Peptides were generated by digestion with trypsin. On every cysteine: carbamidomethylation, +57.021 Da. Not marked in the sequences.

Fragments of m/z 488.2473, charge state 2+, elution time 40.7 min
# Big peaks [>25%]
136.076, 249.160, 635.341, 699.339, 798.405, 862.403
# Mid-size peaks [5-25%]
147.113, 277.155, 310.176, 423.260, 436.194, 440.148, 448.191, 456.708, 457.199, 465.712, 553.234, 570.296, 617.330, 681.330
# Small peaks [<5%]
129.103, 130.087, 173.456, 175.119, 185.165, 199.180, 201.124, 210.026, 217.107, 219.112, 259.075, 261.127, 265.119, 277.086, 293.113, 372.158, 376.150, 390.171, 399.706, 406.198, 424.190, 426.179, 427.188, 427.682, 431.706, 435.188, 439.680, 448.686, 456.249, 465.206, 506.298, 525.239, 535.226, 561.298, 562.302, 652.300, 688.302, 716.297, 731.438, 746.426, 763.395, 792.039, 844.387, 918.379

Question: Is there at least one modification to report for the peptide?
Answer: Yes (oxidation on M4).

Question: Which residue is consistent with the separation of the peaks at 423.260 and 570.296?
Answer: The distance between the peaks is 147.036, which fits the residue mass of methionine (M) with oxidation, 147.035.

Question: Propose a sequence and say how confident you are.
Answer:
1) IYEM[Oxidation]LYK | 0.99

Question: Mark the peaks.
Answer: 129.103 [y1-H2O] | 130.087 [y1-NH3] | 136.076 [imm. Y] | 147.113 [y1] | 249.160 [a2] | 259.075 [internal EM[Oxidation]-H2O] | 261.127 [internal M[Oxidation]L] | 265.119 [internal YE-CO] | 277.086 [internal EM[Oxidation]] | 277.155 [b2] | 293.113 [internal YE] | 310.176 [y2] | 372.158 [internal EM[Oxidation]L-H2O] | 390.171 [internal EM[Oxidation]L] | 399.706 [y6-CH4SO++] | 406.198 [b3] | 423.260 [y3] | 424.190 [internal M[Oxidation]LY] | 431.706 [y6++] | 440.148 [internal YEM[Oxidation]] | 456.249 [precursor-CH4SO++] | 506.298 [y4-CH4SO] | 525.239 [a4] | 535.226 [b4-H2O] | 553.234 [b4] | 570.296 [y4] | 635.341 [y5-CH4SO] | 681.330 [y5-H2O] | 699.339 [y5] | 798.405 [y6-CH4SO] | 844.387 [y6-H2O] | 862.403 [y6]

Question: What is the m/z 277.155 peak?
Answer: The m/z 277.155 peak is b2, meaning the first 2 residues (IY), charge 1+.

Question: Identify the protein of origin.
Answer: Acetyl-CoA synthetase (cbdbA1077, A0A916KMQ7), residues 642 to 648.